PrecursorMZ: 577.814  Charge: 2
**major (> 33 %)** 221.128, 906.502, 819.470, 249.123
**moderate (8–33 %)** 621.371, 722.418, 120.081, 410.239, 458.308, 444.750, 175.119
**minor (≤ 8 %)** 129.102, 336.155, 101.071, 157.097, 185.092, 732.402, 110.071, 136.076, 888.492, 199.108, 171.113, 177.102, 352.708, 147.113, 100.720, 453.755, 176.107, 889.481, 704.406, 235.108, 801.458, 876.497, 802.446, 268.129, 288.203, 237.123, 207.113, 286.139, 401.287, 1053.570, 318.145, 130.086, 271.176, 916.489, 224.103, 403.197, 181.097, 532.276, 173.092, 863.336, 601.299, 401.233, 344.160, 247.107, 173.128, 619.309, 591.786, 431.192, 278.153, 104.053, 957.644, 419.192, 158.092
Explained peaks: 221.128 -> a2, 906.502 -> y8, 819.470 -> y7, 249.123 -> b2, 621.371 -> y5, 722.418 -> y6, 120.081 -> F immonium, 410.239 -> y7(2+), 458.308 -> y4, 444.750 -> y8-18(2+), 175.119 -> y1, 336.155 -> b3, 157.097 -> int. SP-28, 185.092 -> int. SP, 136.076 -> Y immonium, 888.492 -> y8-18, 199.108 -> int. PT, 171.113 -> int. GL, 352.708 -> y6-18(2+), 453.755 -> y8(2+), 889.481 -> y8-17, 704.406 -> y6-18, 235.108 -> int. FS, 801.458 -> y7-18, 802.446 -> y7-17, 268.129 -> int. SPT-18, 288.203 -> y2, 207.113 -> int. FS-28, 286.139 -> int. SPT, 401.287 -> y3, 1053.570 -> y9, 318.145 -> b3-18, 271.176 -> y2-17, 181.097 -> int. PT-18, 532.276 -> int. PTYGL, 401.233 -> y7-18(2+), 419.192 -> int. PTYG, 158.092 -> y1-17
ID: TFSPTYGLLR [99%]
Mods: none
Bond coverage: 9 of 9
Protein: Synemin (SYNM, O15061)
Residues: 427-436
Species: Homo sapiens
Stretches of unproven order: none

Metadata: Source species: Homo sapiens. Deep label-free proteomics of cardiac biopsies taken during mitral valve surgery from patients with mitral valve regurgitation and dilated left atrium but no atrial fibrillation, comparing right atrium, left atrium and left ventricle. These runs cover only right atrial biopsies from three individuals, each pre-fractionated into 12 high-pH fractions. Sample conditions: material: right atrium biopsy; clinical group: mitral valve regurgitation; fraction: 5. Protease: trypsin. Acquisition: HCD on Q Exactive.